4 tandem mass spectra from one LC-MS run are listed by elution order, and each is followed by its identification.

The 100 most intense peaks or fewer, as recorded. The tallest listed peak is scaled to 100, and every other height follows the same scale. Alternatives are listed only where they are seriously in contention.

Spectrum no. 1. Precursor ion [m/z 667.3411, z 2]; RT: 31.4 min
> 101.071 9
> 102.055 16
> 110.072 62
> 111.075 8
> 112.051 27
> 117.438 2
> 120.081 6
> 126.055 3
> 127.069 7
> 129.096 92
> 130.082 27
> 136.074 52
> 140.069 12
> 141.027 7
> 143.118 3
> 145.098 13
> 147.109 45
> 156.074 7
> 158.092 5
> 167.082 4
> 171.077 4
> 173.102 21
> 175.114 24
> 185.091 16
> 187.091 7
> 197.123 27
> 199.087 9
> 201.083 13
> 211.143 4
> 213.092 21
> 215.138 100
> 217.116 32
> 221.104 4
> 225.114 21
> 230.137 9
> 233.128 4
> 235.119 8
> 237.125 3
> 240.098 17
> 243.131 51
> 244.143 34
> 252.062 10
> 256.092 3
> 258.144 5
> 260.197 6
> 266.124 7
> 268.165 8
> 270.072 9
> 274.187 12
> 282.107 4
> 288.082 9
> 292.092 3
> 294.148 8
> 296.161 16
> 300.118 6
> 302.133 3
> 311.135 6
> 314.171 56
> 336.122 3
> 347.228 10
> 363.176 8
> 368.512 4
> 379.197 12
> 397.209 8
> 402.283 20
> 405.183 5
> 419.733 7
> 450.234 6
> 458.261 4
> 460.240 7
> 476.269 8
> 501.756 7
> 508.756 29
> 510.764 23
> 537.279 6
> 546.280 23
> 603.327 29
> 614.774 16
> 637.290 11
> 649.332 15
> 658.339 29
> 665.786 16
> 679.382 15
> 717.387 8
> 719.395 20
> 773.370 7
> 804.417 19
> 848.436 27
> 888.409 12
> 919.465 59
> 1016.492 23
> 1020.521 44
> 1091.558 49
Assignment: ELATAEDKESLK
Match confidence: high, 90%
Also possible: none found
Calculated mass: 1332.6773 Da
Intensity explained: 36%
Backbone bonds with an ion: 8 of 11
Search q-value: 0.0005
Marked peaks: 215.138 = a2; 919.465 = y8; 314.171 = b3; 243.131 = b2; 1091.558 = y10; 1020.521 = y9; 658.339 = precursor-H2O++; 848.436 = y7; 546.280 = y10++; 510.764 = y9++; 719.395 = y6; 102.055 = a1; 296.161 = b3-H2O; 347.228 = y3; 397.209 = b4-H2O; 476.269 = y4; 501.756 = y9-H2O++; 460.240 = y8++; 260.197 = y2; 537.279 = y10-H2O++; 458.261 = y4-H2O; 302.133 = int(TAE)

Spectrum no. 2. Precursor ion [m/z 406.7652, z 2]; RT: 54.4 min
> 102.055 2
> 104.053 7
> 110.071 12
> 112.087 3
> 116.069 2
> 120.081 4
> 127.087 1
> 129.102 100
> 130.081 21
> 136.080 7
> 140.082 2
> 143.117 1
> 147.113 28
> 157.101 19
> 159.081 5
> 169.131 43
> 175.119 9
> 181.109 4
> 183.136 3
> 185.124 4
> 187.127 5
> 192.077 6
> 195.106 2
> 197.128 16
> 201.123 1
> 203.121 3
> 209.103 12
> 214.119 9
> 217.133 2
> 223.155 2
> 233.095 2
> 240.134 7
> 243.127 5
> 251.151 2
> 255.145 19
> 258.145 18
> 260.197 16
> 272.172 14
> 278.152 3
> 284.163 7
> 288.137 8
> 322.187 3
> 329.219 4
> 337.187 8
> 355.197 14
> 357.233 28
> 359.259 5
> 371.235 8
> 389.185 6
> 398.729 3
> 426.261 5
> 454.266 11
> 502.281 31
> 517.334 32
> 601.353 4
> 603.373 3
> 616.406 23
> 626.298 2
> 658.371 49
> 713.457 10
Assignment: VPVSAVLK
Match confidence: very high, 99%
Also possible: none found
Calculated mass: 811.5167 Da
Intensity explained: 51%
Backbone bonds with an ion: 6 of 7
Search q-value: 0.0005
Marked peaks: 129.102 = y1-H2O; 169.131 = a2; 517.334 = y5; 357.233 = y7++; 147.113 = y1; 616.406 = y6; 258.145 = int(VSA); 197.128 = b2; 260.197 = y2; 355.197 = int(PVSA); 454.266 = b5; 713.457 = y7; 240.134 = int(VSA-H2O); 284.163 = int(PVS)

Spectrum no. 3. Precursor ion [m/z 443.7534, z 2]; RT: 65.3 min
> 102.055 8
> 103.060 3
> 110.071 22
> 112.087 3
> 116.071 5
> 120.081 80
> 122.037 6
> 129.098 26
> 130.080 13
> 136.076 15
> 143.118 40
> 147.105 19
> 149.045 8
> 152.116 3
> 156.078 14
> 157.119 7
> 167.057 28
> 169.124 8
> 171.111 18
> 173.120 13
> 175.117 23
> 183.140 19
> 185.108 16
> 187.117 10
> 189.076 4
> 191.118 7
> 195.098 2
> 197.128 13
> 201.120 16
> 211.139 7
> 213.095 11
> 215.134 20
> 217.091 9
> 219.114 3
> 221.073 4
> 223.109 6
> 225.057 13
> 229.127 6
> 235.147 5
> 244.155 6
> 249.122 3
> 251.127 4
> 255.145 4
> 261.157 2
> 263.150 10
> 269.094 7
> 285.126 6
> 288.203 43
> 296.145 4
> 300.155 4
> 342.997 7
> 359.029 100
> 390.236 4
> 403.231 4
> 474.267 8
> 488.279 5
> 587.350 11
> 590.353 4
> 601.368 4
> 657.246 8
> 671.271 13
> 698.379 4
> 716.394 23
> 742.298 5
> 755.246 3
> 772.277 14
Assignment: AVELADLR
Match confidence: very high, 99%
Also possible: none found
Calculated mass: 885.4920 Da
Intensity explained: 23%
Backbone bonds with an ion: 6 of 7
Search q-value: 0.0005
Marked peaks: 288.203 = y2; 143.118 = a2; 175.117 = y1; 716.394 = y6; 171.111 = b2; 587.350 = y5; 102.055 = imm(E); 474.267 = y4; 229.127 = y4-NH3++; 300.155 = b3; 403.231 = y3; 698.379 = y6-H2O; 112.087 = imm(R-NH3)

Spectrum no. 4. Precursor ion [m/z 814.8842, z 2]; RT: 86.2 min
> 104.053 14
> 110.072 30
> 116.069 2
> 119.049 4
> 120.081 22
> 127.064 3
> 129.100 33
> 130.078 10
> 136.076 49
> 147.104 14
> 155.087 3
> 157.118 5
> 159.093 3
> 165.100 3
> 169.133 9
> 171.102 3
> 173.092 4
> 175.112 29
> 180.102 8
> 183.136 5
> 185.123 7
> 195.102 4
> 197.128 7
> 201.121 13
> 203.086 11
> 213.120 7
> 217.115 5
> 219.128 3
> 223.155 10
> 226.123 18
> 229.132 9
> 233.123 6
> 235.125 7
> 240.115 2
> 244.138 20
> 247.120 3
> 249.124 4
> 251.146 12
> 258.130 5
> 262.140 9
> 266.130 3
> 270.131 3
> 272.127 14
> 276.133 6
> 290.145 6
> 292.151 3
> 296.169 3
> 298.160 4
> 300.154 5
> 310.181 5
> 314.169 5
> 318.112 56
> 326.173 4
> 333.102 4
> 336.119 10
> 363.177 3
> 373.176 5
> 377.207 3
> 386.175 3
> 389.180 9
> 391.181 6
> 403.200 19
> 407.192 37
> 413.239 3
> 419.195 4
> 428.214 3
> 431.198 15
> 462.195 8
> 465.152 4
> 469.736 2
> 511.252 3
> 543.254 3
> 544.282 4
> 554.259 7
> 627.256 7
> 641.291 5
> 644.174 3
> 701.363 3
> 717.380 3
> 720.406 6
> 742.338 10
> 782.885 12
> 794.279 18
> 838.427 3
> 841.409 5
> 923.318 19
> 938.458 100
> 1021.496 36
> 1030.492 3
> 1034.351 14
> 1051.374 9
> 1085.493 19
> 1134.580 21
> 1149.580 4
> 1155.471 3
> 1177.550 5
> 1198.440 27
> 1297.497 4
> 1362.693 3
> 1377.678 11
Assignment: MADIIM(ox)PVTSSYER
Match confidence: very high, 99%
Also possible: none found
Calculated mass: 1627.7586 Da
Intensity explained: 39%
Backbone bonds with an ion: 9 of 13
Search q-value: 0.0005
Marked peaks: 938.458 = y8; 318.112 = b3; 136.076 = imm(Y); 1021.496 = y9-CH4SO; 1134.580 = y10-CH4SO; 1085.493 = y9; 403.200 = a4; 431.198 = b4; 104.053 = imm(M); 782.885 = precursor-CH4SO++; 203.086 = b2; 742.338 = y6; 554.259 = y4; 641.291 = y5; 300.154 = int(ADI); 841.409 = y7; 544.282 = b5; 413.239 = int(ADII); 1362.693 = y12-CH4SO; 511.252 = y9-CH4SO++; 543.254 = y9++; 469.736 = y8++

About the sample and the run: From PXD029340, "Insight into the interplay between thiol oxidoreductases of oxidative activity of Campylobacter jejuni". The material is from Campylobacter jejuni subsp. jejuni 81116. Proteolysis: trypsin. The spectra were recorded on Q Exactive.